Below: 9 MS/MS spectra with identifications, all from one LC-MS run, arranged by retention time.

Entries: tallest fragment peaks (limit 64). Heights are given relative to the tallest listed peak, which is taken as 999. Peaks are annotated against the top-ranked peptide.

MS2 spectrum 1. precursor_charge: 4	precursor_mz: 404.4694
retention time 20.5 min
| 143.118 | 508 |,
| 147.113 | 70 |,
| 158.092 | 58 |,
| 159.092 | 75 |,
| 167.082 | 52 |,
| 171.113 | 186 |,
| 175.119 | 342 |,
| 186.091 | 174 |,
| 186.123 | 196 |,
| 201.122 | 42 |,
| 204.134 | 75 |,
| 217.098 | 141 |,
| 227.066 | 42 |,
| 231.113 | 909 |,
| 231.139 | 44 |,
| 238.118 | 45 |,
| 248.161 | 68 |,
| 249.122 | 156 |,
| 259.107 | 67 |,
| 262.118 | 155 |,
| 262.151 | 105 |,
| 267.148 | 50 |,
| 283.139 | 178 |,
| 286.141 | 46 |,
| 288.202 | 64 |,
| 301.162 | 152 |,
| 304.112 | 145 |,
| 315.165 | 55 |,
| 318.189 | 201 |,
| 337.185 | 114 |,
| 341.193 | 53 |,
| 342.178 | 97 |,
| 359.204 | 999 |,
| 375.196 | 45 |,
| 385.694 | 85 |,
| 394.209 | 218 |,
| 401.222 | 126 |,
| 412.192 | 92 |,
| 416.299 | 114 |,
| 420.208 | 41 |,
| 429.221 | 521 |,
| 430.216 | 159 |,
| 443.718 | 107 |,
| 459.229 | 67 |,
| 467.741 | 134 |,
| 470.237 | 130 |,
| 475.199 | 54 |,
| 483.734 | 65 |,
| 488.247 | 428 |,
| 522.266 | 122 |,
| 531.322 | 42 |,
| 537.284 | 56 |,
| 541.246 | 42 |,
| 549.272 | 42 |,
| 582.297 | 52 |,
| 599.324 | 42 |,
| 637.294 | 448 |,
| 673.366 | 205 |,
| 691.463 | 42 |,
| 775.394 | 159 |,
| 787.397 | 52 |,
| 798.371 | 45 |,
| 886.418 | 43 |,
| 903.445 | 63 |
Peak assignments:
y_1	147.113
y_3	416.299
y_4	531.322
y_6	775.394
y_7	903.445
y_9++	537.284
b_3	301.162
b_4	429.221
b_6	599.324
y_7-NH3++	443.718
b_4-NH3	412.192
b_6-NH3	582.297
a_4	401.222
First choice: RSGQLGLQDEDLRK
ID confidence: secure, 99%
Other candidates: -
Elemental formula: C66H115N23O24 | Calculated mass: 1613.8485 Da | Share of listed intensity explained: 17% | Measured neutral mass: 1613.848 Da | Residues the ladder does not order: R1-G3, D9-E10, L12-R13

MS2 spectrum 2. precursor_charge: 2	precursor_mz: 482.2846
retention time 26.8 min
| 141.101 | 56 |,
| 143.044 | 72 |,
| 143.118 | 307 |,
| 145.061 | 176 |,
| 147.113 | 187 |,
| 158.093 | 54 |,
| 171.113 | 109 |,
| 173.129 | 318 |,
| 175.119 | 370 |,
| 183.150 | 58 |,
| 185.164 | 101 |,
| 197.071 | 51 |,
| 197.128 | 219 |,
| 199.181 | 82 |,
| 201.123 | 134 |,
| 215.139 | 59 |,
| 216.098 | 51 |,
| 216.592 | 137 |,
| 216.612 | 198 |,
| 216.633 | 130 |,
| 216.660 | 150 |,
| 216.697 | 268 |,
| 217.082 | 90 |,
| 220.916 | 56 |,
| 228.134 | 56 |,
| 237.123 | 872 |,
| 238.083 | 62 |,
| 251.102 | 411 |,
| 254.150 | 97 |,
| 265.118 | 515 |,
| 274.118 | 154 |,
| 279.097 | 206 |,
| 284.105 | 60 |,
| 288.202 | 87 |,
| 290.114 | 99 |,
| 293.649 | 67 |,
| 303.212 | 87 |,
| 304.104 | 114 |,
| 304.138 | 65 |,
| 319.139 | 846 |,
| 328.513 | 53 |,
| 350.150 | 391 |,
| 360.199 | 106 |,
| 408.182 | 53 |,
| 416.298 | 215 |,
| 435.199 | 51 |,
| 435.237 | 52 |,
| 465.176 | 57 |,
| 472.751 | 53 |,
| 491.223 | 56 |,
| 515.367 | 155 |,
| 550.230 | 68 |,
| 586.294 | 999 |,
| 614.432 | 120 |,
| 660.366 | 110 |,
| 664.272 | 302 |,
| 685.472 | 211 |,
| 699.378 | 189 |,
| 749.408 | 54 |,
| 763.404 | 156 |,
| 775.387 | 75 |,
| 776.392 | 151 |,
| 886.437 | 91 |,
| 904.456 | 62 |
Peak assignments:
y_1	147.113
y_2	303.212
y_3	416.298
y_4	515.367
y_5	614.432
y_6	685.472
b_2	279.097
a_2	251.102
First choice: DYAVVLRK
ID confidence: probable, 90%
Other candidates: -
Elemental formula: C44H74N12O12 | Calculated mass: 962.5549 Da | Share of listed intensity explained: 14% | Measured neutral mass: 962.555 Da | Residues the ladder does not order: D1-Y2

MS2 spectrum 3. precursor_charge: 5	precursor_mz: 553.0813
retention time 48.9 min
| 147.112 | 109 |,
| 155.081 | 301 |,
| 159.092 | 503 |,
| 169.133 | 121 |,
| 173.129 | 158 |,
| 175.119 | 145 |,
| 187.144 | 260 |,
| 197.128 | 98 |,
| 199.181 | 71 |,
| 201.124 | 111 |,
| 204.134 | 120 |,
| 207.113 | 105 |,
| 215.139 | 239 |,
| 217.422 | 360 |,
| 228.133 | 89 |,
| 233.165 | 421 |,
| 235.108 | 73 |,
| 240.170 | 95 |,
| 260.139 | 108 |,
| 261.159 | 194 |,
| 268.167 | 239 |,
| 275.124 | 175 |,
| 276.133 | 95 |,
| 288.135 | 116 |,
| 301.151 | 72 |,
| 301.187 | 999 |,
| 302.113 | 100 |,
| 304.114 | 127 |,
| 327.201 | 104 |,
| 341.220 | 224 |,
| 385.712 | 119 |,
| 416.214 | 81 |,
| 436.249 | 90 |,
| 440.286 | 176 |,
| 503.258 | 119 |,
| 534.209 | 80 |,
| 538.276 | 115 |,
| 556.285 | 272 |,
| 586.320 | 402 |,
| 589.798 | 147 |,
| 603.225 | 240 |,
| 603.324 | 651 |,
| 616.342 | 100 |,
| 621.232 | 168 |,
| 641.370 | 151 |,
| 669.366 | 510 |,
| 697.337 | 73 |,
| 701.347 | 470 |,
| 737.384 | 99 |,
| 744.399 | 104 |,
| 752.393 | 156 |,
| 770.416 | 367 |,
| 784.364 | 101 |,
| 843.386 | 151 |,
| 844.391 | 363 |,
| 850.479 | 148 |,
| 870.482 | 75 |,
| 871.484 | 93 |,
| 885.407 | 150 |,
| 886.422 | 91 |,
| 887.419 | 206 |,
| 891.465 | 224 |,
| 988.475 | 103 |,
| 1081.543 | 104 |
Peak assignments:
y_1	175.119
y_6	697.337
y_7	784.364
y_8	885.407
y_10	1081.543
y_11++	589.798
b_2	275.124
b_5	534.209
b_6	621.232
y_5-NH3++	276.133
b_6-H2O	603.225
b_6-H2O++	302.113
First choice: HHSDGSLSLSAHLQLPPVTSEQHGAR
ID confidence: probable, 90%
Other candidates: -
Elemental formula: C117H185N39O39 | Calculated mass: 2760.3692 Da | Share of listed intensity explained: 13% | Measured neutral mass: 2760.370 Da | Residues the ladder does not order: S3-G5, L7-L15, P17-V18, E21-A25
Looks chimeric with: NRPTSITWDGLDPGK [z=3] - y_1 147.112, y_2 204.134, y_3 301.187, y_4 416.214, b_5 556.285, y_6 586.320, b_6 669.366, y_7 701.347, b_7 770.416, y_8 887.419, y_9 988.475

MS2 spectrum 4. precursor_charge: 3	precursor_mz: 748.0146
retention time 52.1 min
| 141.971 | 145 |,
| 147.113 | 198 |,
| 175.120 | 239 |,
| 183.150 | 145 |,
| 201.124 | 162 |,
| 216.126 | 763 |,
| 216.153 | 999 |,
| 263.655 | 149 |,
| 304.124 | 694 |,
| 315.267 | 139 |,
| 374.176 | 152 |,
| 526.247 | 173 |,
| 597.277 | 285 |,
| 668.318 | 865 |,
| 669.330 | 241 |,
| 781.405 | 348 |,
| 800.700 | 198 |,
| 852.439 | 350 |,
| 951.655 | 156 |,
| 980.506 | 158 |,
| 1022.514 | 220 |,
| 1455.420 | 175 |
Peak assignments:
y_1	175.120
y_4	526.247
y_5	597.277
y_6	668.318
y_7	781.405
y_8	852.439
y_9	980.506
First choice: DGSGSVEHHELNQAIAAMGYR
ID confidence: probable, 90%
Other candidates: -
Elemental formula: C93H144N30O33S | Calculated mass: 2241.0233 Da | Share of listed intensity explained: 35% | Measured neutral mass: 2241.022 Da | Residues the ladder does not order: D1-N12, M18-Y20

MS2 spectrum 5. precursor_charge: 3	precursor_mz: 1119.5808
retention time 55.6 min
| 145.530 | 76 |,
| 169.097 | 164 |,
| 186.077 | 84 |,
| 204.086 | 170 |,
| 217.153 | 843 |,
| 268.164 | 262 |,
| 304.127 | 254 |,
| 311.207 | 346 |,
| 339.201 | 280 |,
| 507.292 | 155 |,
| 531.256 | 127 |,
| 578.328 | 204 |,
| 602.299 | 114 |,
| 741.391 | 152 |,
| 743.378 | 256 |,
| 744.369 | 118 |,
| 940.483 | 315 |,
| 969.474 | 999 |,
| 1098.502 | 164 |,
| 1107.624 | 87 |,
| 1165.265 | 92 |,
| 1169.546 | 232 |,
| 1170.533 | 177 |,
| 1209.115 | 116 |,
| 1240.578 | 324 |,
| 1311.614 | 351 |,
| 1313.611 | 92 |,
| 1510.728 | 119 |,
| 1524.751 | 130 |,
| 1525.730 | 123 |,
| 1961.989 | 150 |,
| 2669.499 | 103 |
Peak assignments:
y_7	743.378
y_9	969.474
y_10	1098.502
y_11	1169.546
y_12	1240.578
y_13	1311.614
y_16	1524.751
y_21	1961.989
y_25++	1209.115
b_3	268.164
b_4	339.201
b_6	507.292
b_7	578.328
b_8	741.391
b_10	940.483
a_4	311.207
PA internal	169.097
PAAYQ internal	531.256
First choice: LGPAPAAYQAPETKPGVLAGGVAAAEPEPQSQAGR
ID confidence: probable, 90%
Other candidates: -
Elemental formula: C147H234N42O48 | Calculated mass: 3355.7161 Da | Share of listed intensity explained: 66% | Measured neutral mass: 3355.721 Da | Residues the ladder does not order: L1-P3, P5-A6, Q9-A10, P11-K14, P15-A19, G20-V22, P27-E28, P29-R35

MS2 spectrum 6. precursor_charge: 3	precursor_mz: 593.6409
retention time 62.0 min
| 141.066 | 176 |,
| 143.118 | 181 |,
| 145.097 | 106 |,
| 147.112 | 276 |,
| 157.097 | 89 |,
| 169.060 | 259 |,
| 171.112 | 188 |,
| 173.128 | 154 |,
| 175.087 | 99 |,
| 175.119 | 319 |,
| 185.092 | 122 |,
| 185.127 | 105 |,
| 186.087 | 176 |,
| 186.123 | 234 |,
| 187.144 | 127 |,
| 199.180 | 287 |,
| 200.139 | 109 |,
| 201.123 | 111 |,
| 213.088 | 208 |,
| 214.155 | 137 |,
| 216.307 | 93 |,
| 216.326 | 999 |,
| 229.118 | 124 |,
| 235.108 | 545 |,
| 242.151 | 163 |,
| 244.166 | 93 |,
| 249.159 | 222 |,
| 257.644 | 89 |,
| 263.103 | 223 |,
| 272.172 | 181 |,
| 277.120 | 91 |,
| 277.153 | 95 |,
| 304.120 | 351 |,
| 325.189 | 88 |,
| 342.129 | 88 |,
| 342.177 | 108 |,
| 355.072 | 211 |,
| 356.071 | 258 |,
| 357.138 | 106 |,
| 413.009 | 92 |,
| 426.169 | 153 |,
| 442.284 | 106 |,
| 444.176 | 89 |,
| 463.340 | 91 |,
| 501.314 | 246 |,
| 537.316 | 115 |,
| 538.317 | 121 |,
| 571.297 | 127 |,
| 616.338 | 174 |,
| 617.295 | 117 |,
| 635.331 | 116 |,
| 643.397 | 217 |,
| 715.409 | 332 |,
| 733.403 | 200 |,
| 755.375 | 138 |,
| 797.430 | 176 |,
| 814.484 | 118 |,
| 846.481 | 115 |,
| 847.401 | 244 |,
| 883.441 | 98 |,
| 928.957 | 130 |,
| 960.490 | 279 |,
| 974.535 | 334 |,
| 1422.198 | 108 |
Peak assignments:
y_1	147.112
y_2	244.166
y_4	501.314
y_5	616.338
y_6	715.409
y_7	814.484
y_14++	797.430
b_2	186.087
y_4-H2O++	242.151
b_2-NH3	169.060
First choice: ANPGSDFLYVVDTRPK
ID confidence: probable, 90%
Other candidates: -
Elemental formula: C80H123N21O25 | Calculated mass: 1777.8999 Da | Share of listed intensity explained: 17% | Measured neutral mass: 1777.901 Da | Residues the ladder does not order: A1-N2, P3-Y9, T13-R14

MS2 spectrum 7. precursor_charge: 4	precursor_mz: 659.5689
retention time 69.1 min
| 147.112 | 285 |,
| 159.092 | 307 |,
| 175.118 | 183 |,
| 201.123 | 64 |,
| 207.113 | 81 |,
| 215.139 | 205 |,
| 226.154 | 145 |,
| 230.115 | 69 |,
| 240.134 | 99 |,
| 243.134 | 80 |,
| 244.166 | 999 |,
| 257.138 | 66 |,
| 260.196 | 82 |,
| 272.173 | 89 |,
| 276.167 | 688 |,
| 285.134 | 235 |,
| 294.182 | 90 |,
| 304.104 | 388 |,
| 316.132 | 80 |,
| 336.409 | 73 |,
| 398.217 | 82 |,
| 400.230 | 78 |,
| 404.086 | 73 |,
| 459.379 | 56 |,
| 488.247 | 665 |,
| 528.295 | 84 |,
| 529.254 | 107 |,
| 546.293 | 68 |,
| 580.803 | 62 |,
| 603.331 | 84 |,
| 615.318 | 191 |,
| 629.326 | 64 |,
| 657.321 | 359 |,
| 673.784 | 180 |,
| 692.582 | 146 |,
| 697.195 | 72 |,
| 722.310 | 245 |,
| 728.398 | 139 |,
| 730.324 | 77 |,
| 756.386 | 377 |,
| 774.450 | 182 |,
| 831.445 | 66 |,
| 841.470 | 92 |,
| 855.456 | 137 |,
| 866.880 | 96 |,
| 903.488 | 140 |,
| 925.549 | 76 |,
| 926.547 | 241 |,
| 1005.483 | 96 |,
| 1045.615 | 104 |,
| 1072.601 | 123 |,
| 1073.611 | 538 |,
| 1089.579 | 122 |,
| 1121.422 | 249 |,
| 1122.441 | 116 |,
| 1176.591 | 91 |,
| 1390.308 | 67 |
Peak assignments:
y_1	147.112
y_2	260.196
y_6	774.450
y_7	903.488
y_8	1089.579
y_9	1176.591
b_6	722.310
b_11++	673.784
b_12++	730.324
b_14++	866.880
W immonium	159.092
First choice: SRFTDDDRTDHLSWEWNLTIK
ID confidence: probable, 90%
Other candidates: -
Elemental formula: C116H171N33O38 | Calculated mass: 2634.2463 Da | Share of listed intensity explained: 18% | Measured neutral mass: 2634.246 Da | Residues the ladder does not order: S1-D6, D7-H11, W16-T19

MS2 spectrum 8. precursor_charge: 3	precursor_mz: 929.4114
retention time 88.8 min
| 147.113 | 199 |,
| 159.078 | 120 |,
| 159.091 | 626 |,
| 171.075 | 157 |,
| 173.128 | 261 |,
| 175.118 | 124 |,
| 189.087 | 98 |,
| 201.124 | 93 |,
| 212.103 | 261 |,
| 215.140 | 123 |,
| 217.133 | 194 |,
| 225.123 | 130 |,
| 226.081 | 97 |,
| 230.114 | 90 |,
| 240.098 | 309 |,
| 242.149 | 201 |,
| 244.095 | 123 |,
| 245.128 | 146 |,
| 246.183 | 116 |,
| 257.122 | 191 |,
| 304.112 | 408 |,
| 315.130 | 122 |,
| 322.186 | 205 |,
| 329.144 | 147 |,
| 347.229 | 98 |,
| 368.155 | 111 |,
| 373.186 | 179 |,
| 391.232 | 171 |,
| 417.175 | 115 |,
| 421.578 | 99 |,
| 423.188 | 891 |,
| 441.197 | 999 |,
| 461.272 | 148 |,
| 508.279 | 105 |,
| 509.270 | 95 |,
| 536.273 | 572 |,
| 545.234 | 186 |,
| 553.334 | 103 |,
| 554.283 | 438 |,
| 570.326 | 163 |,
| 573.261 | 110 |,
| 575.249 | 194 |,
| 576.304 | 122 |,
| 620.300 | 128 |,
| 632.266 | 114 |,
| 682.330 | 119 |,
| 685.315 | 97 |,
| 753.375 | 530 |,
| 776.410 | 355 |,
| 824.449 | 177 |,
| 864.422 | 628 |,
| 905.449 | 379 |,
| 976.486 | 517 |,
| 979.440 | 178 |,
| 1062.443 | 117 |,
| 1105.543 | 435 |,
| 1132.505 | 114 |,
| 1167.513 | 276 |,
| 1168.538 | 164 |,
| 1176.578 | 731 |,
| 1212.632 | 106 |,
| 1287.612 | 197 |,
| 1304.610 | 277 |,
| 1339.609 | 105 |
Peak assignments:
y_1	147.113
y_3	391.232
y_6	620.300
y_8	864.422
y_9	979.440
y_11	1167.513
y_13	1339.609
b_4	417.175
b_5	545.234
b_6	632.266
b_10	1062.443
First choice: GDPFQSDPFAEQQTASTDPFGGDPFK
ID confidence: probable, 90%
Other candidates: -
Elemental formula: C124H172N30O44 | Calculated mass: 2785.2144 Da | Share of listed intensity explained: 15% | Measured neutral mass: 2785.212 Da | Residues the ladder does not order: G1-F4, D7-A10, E11-Q13, T14-A15, S16-T17, P19-F20, G21-D23, P24-F25

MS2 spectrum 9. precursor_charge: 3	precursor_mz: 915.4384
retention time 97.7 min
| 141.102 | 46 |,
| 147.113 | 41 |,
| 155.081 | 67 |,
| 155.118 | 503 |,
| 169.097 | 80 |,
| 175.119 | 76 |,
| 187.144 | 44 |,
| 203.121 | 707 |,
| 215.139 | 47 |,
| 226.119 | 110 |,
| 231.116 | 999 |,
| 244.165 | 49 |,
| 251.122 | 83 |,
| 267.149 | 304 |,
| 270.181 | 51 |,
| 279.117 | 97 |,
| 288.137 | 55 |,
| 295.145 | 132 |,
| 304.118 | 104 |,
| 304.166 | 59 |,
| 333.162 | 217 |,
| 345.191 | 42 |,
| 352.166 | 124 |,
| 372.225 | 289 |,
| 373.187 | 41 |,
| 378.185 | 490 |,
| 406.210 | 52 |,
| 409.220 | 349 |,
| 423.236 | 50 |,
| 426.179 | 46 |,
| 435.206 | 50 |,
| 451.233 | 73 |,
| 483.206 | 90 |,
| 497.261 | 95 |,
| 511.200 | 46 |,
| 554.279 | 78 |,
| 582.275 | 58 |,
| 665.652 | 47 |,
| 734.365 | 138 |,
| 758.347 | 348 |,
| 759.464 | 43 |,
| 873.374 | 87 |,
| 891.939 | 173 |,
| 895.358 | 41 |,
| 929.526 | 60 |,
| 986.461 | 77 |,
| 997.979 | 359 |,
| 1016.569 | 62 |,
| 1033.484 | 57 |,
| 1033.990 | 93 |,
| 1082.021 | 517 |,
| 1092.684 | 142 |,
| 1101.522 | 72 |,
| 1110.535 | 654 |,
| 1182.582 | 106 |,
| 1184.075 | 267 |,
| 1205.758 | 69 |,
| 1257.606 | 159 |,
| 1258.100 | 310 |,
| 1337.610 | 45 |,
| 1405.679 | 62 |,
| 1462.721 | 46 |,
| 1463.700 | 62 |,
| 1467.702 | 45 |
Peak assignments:
y_1	175.119
y_3	409.220
y_6	758.347
y_7	873.374
y_8	986.461
y_10	1182.582
y_12++	734.365
y_15++	891.939
y_17++	997.979
y_19++	1082.021
y_20++	1110.535
y_21++	1184.075
y_22++	1257.606
b_2	231.116
b_3	378.185
b_5	582.275
y_20-H2O++	1101.522
a_2	203.121
a_5	554.279
PA-CO internal	141.102
GP internal	155.081
PA internal	169.097
GPA internal	226.119
MF-CO internal	251.122
FF-CO internal	267.149
MF internal	279.117
FF internal	295.145
FFG internal	352.166
FGPA internal	373.187
MFFG internal	483.206
y_22++ isotope	1258.100
First choice: VMFFGPAPDSLDREPVLDSFDFSR
ID confidence: secure, 99%
Other candidates: -
Elemental formula: C125H182N30O38S | Calculated mass: 2743.2952 Da | Share of listed intensity explained: 72% | Measured neutral mass: 2743.293 Da | Residues the ladder does not order: V1-M2, P6-A7, P8-D9, S10-D12, R13-E14, P15-V16, S19-D21, F22-S23

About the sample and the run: The biological material was derived from Bos taurus. Recorded for this sample: material: anterior pituitary; time: 21 weeks of age. The proteins were cleaved with trypsin. MS/MS on Q Exactive HF, fragmentation by HCD.